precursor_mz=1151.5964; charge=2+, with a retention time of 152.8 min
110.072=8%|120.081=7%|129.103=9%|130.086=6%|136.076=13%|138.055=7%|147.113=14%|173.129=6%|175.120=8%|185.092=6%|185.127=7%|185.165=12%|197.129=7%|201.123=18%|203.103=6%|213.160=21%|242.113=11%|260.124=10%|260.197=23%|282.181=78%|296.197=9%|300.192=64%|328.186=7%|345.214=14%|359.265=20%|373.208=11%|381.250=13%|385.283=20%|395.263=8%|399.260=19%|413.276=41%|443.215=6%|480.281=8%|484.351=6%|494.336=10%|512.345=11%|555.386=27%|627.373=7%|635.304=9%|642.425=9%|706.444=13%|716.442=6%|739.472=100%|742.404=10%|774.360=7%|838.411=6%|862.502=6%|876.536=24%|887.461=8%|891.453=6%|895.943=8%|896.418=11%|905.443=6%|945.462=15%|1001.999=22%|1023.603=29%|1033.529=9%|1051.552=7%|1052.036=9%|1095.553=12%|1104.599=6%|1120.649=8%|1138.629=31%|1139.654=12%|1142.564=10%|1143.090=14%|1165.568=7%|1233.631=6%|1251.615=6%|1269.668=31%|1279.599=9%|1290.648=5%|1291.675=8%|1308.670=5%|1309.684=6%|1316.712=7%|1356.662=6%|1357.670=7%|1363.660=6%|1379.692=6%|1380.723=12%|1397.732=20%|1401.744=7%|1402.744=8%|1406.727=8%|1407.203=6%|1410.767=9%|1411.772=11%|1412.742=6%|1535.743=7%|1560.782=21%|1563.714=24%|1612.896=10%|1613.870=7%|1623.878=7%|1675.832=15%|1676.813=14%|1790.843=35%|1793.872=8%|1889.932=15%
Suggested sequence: LSVLVDDYQMDFHPSPVVLK - 99%
Modifications: none | Precursor mass error: +2.9 ppm | Cleavages seen: 17 of 19 | From protein: Mitofusin-2 (MFN2, O95140) | Order taken from the database: L1-S2, P16-V17
Annotated peaks:
m/z 147.11: y1
m/z 260.20: y2
m/z 359.27: y3
m/z 555.39: y5
m/z 642.43: y6
m/z 739.47: y7
m/z 876.54: y8
m/z 1023.60: y9
m/z 1138.63: y10
m/z 1269.67: y11
m/z 1397.73: y12
m/z 1560.78: y13
m/z 1675.83: y14
m/z 838.41: y14^2+
m/z 1790.84: y15
m/z 1889.93: y16
m/z 945.46: y16^2+
m/z 1002.00: y17^2+
m/z 1051.55: y18^2+
m/z 201.12: b2
m/z 300.19: b3
m/z 413.28: b4
m/z 512.35: b5
m/z 627.37: b6
m/z 742.40: b7
m/z 1033.53: b9
m/z 1279.60: b11
m/z 1563.71: b13
m/z 129.10: y1-H2O
m/z 130.09: y1-NH3
m/z 282.18: b3-H2O
m/z 395.26: b4-H2O
m/z 494.34: b5-H2O
m/z 887.46: b8-H2O
m/z 173.13: a2
m/z 385.28: a4
m/z 484.35: a5
m/z 1143.09: p-NH3^2+
m/z 185.09: PS internal
m/z 185.17: VL-CO internal
m/z 197.13: PV internal
m/z 213.16: VL internal
m/z 296.20: PVV internal
m/z 328.19: LVD internal
m/z 399.26: SVLV internal
m/z 443.22: LVDD internal
m/z 480.28: PSPVV internal
m/z 110.07: Imm-H
m/z 120.08: Imm-F
m/z 136.08: Imm-Y

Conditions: The analysed material came from Homo sapiens. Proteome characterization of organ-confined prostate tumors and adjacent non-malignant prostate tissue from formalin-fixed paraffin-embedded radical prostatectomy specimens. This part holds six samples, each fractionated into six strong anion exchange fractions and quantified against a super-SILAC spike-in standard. Conditions of this sample: material: prostate tissue, FFPE radical prostatectomy; extract: whole cell protein extract, FASP digest; method: super-SILAC spike-in, SAX fractionation, Q Exactive. The enzyme used for digestion was trypsin. Method used for fragmentation: HCD.